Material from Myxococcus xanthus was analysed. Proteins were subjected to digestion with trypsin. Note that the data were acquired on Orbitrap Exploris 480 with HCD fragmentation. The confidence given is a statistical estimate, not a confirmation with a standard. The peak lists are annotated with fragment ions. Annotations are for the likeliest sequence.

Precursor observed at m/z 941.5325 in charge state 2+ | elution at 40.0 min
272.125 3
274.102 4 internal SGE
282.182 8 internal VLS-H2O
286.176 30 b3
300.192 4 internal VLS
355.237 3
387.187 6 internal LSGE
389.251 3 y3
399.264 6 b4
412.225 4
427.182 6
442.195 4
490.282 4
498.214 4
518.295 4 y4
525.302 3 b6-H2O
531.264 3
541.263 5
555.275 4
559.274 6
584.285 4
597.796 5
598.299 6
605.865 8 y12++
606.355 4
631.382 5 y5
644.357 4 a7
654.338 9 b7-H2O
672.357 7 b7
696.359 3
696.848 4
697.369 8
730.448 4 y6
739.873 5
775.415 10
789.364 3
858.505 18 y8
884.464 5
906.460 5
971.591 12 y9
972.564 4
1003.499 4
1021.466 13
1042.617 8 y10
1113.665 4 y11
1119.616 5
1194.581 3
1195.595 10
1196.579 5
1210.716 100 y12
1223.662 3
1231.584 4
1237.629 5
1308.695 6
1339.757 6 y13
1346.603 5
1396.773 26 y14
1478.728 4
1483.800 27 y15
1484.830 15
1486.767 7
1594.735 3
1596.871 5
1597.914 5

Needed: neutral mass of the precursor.
By the relation M = (m/z − 1.00728) × 2, M is 1881.050 Da.

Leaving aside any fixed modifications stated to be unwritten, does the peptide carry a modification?
Nope.

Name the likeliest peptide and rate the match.
SVVLSGEPAALGAVLETLR
Estimated confidence: confident, 99%

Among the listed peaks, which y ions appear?
y3, y4, y5, y6, y8, y9, y10, y11, y12, y13, y14 and y15.

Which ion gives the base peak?
The ion at m/z 1210.716 is y12, corresponding to the last 12 residues (PAALGAVLETLR), charge 1+.

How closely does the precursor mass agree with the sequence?
Against the calculated m/z of 941.5358, the error is -3.5 ppm.